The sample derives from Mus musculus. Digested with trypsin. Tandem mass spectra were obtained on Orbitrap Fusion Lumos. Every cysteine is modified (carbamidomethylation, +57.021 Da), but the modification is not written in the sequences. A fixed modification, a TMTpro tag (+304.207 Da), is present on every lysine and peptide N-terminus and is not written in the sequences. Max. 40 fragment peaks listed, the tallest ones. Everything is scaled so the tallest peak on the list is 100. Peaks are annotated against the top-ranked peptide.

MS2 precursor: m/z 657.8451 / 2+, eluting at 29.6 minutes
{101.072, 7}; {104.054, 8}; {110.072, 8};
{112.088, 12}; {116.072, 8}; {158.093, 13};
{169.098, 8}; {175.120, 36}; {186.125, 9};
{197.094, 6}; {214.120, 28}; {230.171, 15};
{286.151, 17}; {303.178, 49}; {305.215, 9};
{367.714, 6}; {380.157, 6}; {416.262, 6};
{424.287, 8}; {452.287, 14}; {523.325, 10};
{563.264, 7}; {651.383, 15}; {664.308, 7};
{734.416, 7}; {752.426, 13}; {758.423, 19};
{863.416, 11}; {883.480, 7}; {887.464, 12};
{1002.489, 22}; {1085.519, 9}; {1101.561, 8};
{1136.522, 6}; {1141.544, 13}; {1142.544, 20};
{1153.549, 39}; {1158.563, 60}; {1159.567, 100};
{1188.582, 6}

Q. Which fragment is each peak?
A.
y1 175.120
y2 303.178
y4 563.264
y5 664.308
y7 863.416
b1 452.287
b2 523.325
b3 651.383
b4 752.426
b5 883.480
y1-NH3 158.093
y2-NH3 286.151
b4-H2O 734.416
a1 424.287
immonium Q 101.072
immonium M 104.054
immonium R-NH3 112.088
intact tag 305.215

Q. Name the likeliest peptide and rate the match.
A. FAQTMEQR, high